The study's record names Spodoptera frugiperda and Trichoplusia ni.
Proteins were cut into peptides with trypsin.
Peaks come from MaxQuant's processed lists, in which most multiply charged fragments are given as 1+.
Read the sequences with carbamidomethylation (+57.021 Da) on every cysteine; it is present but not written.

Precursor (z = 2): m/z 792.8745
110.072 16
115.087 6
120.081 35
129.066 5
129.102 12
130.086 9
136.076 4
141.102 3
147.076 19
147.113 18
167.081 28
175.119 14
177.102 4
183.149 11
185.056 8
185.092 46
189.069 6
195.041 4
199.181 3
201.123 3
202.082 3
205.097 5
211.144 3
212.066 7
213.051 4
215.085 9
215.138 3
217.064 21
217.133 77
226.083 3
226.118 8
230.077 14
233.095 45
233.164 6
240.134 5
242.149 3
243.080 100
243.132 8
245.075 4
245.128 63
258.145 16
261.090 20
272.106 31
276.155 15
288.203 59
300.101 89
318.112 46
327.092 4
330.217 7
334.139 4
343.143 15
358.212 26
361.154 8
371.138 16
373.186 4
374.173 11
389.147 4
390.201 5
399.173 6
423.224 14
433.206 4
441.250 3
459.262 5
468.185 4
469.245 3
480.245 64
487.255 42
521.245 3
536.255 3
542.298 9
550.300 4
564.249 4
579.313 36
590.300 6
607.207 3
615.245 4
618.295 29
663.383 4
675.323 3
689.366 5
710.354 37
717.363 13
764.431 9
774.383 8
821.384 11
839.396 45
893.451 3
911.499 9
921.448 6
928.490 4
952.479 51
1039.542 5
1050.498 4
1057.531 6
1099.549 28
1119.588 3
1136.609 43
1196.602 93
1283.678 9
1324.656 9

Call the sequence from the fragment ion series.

The 2+ precursor ion, m/z 792.8745, has neutral mass 1583.734 Da.

From a start of water plus a proton (19.018), the y ions read from the C-terminal end:
y1 147.113: +128.095 = K
y2 276.155: +129.042 = E
y3 423.224: +147.069 = F
y4 480.245: +57.021 = G
y5 579.313: +99.068 = V
y6 710.354: +131.041 = M
y7 839.396: +129.042 = E
y8 952.479: +113.083 = L/I
y9 1099.549: +147.070 = F
y10 1196.602: +97.053 = P
y? 1324.656: +128.054 = a gap, perhaps Q, or A + G
End of the y ladder to MH+: 260.09 = a gap, perhaps E + M

Stepping through the b ions from the N-terminus, beginning from a proton (1.007):
b2 261.090: +260.083 = a gap, perhaps E + M
b3 318.112: +57.022 = G
b4 389.147: +71.035 = A

Result: <260.083>GAPFLEMVGFEK, incomplete where a mass is shown. Read L as L or I.

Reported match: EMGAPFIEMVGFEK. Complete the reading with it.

260.083 Da is EM, whose residues add up to 260.083.
The peptide's calculated mass is 1583.736 Da.

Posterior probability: 99%
Annotated peaks:
120.081 F immonium
129.066 internal GA
129.102 y1-H2O+
130.086 y1-NH3+
147.113 y1+
177.102 internal GF-CO
189.069 internal MG
205.097 internal GF
215.138 internal IE-CO
217.133 internal PF-CO
226.118 internal GAP
233.095 a2+
243.080 b2-H2O+
243.132 internal IE
245.128 internal PF
258.145 y2-H2O+
261.090 b2+
276.155 y2+
300.101 b3-H2O+
318.112 b3+
334.139 internal GFE
358.212 internal PFI
361.154 a4+
371.138 b4-H2O+
373.186 internal GAPF
374.173 internal IEM
389.147 b4+
390.201 internal FIE
423.224 y3+
433.206 internal VGFE
480.245 y4+
487.255 internal PFIE
521.245 internal FIEM
579.313 y5+
618.295 internal PFIEM
710.354 y6+
717.363 internal PFIEMV
821.384 y7-H2O+
839.396 y7+
952.479 y8+
1099.549 y9+
1196.602 y10+
1324.656 y12+